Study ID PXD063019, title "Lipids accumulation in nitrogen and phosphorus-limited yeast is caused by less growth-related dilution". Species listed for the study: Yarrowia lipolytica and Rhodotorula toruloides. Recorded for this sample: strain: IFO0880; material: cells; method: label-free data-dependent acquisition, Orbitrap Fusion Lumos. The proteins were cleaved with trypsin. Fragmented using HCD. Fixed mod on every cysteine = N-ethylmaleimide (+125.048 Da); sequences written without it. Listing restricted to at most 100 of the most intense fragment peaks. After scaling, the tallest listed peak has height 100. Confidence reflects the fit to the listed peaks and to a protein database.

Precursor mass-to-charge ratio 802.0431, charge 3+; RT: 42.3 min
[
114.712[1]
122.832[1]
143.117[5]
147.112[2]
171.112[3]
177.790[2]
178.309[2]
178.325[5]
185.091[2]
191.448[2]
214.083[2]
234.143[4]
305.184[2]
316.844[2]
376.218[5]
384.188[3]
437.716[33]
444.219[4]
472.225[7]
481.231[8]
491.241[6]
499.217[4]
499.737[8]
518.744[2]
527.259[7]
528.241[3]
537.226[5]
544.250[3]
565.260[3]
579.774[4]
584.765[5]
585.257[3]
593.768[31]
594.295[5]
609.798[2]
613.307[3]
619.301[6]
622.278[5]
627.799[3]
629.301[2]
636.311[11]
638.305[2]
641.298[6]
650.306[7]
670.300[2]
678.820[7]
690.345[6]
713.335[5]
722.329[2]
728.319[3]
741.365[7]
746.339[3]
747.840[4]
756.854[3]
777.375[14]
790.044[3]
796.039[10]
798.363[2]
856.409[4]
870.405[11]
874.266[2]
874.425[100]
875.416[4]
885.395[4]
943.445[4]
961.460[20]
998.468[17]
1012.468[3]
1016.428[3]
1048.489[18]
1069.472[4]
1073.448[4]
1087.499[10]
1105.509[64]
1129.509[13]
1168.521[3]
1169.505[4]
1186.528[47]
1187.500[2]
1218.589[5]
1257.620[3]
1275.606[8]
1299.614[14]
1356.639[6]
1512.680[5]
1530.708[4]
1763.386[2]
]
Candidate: LSQQHFEQMGIGSSPSAQDAASK - 99%
Modified residues: none
Theoretical neutral mass: 2403.1125 Da
Precursor mass error: -2.1 ppm
Matched intensity: 85%
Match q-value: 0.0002
Neutral mass: 2403.107 Da
Stretches of unproven order: L1-H5
Annotated peaks:
143.117: int. GI-CO
147.112: y1
171.112: int. GI
185.091: int. SP
234.143: y2
305.184: y3
376.218: y4
384.188: int. PSAQ
437.716: y9(2+)
472.225: y10-H2O(2+)
481.231: y10(2+)
491.241: y5
499.217: int. PSAQD
499.737: b8(2+)
544.250: y12-H2O(2+)
565.260: b9(2+)
584.765: b10-H2O(2+)
585.257: b10-NH3(2+)
593.768: b10(2+)
594.295: b5
609.798: y13(2+)
619.301: y6
629.301: y14-H2O(2+)
638.305: y14(2+)
641.298: b11-H2O(2+)
650.306: b11(2+)
670.300: b12-NH3(2+)
678.820: b12(2+)
690.345: y7
713.335: b13-H2O(2+)
722.329: b13(2+)
741.365: b6
756.854: b14-H2O(2+)
777.375: y8
796.039: parent-H2O(3+)
856.409: y9-H2O
870.405: b7
874.425: y9
943.445: y10-H2O
961.460: y10
998.468: b8
1048.489: y11
1087.499: y12-H2O
1105.509: y12
1129.509: b9
1168.521: b10-H2O
1169.505: b10-NH3
1186.528: b10
1218.589: y13
1257.620: y14-H2O
1275.606: y14
1299.614: b11
1356.639: b12
1512.680: b14-H2O
1530.708: b14